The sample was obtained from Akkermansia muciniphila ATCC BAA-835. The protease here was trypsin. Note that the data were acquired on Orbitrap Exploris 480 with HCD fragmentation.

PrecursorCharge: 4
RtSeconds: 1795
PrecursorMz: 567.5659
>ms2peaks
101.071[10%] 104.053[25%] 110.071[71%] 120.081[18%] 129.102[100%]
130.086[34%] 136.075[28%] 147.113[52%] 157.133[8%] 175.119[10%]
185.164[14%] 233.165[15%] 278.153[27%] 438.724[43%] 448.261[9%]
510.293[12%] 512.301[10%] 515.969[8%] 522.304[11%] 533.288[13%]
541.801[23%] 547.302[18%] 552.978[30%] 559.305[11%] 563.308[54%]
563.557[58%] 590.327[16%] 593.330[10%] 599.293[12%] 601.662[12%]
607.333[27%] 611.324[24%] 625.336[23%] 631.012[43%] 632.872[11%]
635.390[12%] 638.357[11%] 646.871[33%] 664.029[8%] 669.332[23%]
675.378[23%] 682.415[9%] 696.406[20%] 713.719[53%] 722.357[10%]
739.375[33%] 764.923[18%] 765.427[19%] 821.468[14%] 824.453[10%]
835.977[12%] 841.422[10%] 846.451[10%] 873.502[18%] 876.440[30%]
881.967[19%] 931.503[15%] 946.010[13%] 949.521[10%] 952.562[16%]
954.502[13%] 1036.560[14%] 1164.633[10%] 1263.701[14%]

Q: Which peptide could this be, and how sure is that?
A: KDAANALRELPLVHQYAVMK
Confidence: very high, 99%

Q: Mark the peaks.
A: 147.113 = y1; 278.153 = y2; 448.261 = y4; 611.324 = y5; 739.375 = y6; 876.440 = y7; 438.724 = y7²⁺; 593.330 = y10²⁺; 675.378 = y18³⁺; 713.719 = y19³⁺; 541.801 = b10²⁺; 590.327 = b11²⁺; 646.871 = b12²⁺; 696.406 = b13²⁺; 510.293 = b14³⁺; 552.978 = b15³⁺; 607.333 = b16³⁺; 946.010 = b17²⁺; 631.012 = b17³⁺; 664.029 = b18³⁺; 129.102 = y1-H2O; 130.086 = y1-NH3; 722.357 = y6-NH3; 533.288 = b10-NH3²⁺; 638.357 = b12-NH3²⁺; 563.308 = p-NH3⁴⁺; 101.071 = immonium Q; 104.053 = immonium M; 110.071 = immonium H; 136.075 = immonium Y; 563.557 = p-NH3⁴⁺ M+1

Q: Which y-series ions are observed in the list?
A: y1, y2, y4, y5, y6, y7, y10, y18 and y19.

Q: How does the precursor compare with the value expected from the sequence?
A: Expected m/z 567.5637; deviation +3.9 ppm.

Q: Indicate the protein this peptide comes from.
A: Redoxin domain protein (Amuc_0260, B2UMF4), residues 703 to 722.

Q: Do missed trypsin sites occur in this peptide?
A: 2; cleavage was missed after K1 and R8.